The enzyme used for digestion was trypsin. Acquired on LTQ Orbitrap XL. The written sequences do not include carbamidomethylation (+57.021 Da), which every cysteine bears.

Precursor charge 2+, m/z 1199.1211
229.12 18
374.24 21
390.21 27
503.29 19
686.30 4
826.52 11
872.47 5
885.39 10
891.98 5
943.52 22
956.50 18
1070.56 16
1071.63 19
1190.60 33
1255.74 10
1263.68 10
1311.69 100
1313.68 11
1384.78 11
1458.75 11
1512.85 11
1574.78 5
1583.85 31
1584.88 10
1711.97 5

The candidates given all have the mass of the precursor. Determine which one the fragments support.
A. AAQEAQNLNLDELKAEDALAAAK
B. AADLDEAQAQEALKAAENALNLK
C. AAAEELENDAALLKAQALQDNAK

B, i.e. AADLDEAQAQEALKAAENALNLK.

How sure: 0.99
Labelled peaks:
229.12,internal DL
374.24,y(3)
686.30,b(7)
872.47,y(8)
885.39,b(9)
891.98,y(17)^2
943.52,y(9)
956.50,y(18)^2
1070.56,y(20)^2
1071.63,y(10)
1190.60,prec-NH3^2
1255.74,y(12)
1384.78,y(13)
1512.85,y(14)
1583.85,y(15)
1711.97,y(16)